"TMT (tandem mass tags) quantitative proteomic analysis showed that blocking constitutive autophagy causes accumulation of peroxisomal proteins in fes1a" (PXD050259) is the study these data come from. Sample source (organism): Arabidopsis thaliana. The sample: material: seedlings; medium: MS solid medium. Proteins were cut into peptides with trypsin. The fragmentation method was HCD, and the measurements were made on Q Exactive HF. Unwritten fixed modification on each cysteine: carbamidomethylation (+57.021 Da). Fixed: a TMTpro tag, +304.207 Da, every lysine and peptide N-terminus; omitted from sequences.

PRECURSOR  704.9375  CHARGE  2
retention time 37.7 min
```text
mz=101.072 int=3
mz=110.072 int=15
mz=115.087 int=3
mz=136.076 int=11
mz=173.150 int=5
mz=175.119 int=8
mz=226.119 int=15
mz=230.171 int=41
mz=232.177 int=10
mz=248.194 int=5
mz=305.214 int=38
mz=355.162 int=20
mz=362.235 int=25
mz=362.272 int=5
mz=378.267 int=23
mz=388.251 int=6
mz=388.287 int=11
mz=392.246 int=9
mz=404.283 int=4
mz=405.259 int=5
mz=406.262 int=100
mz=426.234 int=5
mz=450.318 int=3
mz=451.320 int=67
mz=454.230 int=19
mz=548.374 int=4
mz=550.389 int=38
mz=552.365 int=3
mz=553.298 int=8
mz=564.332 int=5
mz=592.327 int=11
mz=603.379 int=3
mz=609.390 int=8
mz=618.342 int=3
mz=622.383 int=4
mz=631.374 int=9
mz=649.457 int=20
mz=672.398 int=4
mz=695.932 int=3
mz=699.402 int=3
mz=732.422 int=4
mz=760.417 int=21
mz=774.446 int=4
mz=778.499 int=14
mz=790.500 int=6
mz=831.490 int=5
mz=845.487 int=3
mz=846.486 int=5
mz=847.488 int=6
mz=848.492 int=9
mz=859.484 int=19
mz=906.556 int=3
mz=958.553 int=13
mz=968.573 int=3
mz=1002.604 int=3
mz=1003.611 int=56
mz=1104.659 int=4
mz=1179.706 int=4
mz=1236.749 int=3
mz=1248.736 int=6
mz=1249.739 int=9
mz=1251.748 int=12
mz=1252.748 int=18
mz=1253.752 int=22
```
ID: TPQEVVK
Match probability: 99%
Other contenders: none found
PTMs: only the fixed ones; Molecular formula: C51[13C]14H111N11[15N]4O18; Monoisotopic mass: 1407.8583 Da; Share of listed intensity explained: 60%; Bond coverage: 6 of 6; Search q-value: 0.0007; Observed mass: 1407.860 Da
Peak labels:
101.072: immonium Q
226.119: int. PQ
305.214: whole tag
355.162: int. PQE
378.267: a1
406.262: b1
451.320: y1
454.230: int. PQEV
550.389: y2
553.298: int. PQEVV
603.379: a3
631.374: b3
649.457: y3
695.932: prec-H2O 2+
732.422: a4
760.417: b4
778.499: y4
831.490: a5
859.484: b5
906.556: y5
958.553: b6
1003.611: y6